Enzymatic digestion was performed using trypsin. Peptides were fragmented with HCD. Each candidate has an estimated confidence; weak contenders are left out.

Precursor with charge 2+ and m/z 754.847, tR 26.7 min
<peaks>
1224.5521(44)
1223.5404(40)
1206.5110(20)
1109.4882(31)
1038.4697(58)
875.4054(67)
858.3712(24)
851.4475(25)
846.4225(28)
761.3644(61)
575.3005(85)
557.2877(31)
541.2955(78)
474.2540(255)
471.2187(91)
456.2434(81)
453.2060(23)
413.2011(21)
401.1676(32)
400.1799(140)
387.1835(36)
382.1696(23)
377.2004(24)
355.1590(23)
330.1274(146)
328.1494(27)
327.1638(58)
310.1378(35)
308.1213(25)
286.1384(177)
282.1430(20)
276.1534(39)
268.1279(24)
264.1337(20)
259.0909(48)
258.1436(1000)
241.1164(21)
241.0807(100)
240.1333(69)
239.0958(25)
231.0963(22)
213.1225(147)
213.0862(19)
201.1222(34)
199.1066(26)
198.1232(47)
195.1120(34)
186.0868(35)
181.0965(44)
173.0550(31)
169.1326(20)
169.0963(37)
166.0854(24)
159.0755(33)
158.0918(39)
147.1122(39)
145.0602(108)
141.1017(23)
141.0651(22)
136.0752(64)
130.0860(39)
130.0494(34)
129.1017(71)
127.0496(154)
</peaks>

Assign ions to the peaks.
129.1017 (y1-H2O) | 130.0860 (y1-NH3) | 136.0752 (Imm-Y) | 145.0602 (a1) | 147.1122 (y1) | 158.0918 (NA-CO internal) | 173.0550 (b1) | 181.0965 (TP-H2O internal) | 186.0868 (NA internal) | 199.1066 (TP internal) | 213.0862 (ET-H2O internal) | 231.0963 (ET internal) | 258.1436 (a2) | 268.1279 (b2-H2O) | 276.1534 (y2) | 286.1384 (b2) | 310.1378 (ETP-H2O internal) | 328.1494 (ETP internal) | 377.2004 (y3) | 382.1696 (b3-H2O) | 400.1799 (b3) | 453.2060 (b4-H2O) | 456.2434 (y4-H2O) | 471.2187 (b4) | 474.2540 (y4) | 557.2877 (y5-H2O) | 575.3005 (y5) | 761.3644 (y7) | 875.4054 (y8) | 1038.4697 (y9) | 1206.5110 (y11-NH3) | 1223.5404 (y11) | 1224.5521 (y11 13C)

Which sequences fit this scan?
1) [+57.0215]-DINAYNGETPTEK (prob. 0.85)
2) other (prob. 0.15)

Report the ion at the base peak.
m/z: 258.1436 | Ion: a2 | Description: the first 2 residues (DI), charge 1+, minus CO